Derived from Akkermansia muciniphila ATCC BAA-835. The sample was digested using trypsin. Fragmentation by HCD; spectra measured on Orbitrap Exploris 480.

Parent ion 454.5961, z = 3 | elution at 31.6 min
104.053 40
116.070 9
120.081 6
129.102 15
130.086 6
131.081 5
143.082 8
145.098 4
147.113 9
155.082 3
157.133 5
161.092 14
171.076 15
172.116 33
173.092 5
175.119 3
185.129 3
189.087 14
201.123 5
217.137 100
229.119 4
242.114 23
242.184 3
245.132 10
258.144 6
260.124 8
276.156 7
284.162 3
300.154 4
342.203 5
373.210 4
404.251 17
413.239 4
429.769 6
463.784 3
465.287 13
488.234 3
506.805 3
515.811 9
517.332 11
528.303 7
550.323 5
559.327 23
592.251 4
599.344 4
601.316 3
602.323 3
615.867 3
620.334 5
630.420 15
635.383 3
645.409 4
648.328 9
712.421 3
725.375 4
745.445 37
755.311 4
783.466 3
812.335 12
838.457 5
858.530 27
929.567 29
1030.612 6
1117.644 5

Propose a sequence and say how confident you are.
MISTALDLLKEK - high

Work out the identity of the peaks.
{"a2": 217.137, "imm(M)": 104.053, "y6": 745.445, "y8": 929.567, "y7": 858.530, "internal-STA-18": 242.114, "y10^2+": 559.327, "y3": 404.251, "y1-18": 129.102, "y5": 630.420, "internal-ST-18": 171.076, "internal-ST-28": 161.092, "internal-ST": 189.087, "y8^2+": 465.287, "y4": 517.332, "b2": 245.132, "y1": 147.113, "y9^2+": 515.811, "internal-STA": 260.124, "y2": 276.156, "y1-17": 130.086, "y2-18": 258.144, "y7^2+": 429.769, "y9": 1030.612, "y10": 1117.644, "internal-AL-28": 157.133, "internal-TA": 173.092, "internal-LDL": 342.203, "y10-18^2+": 550.323, "internal-IS": 201.123, "internal-ALD": 300.154, "internal-ALDL": 413.239, "internal-ISTA": 373.210, "internal-LD": 229.119, "internal-TA-28": 145.098, "y9-18^2+": 506.805, "y11^2+": 615.867, "internal-TA-18": 155.082, "internal-AL": 185.129}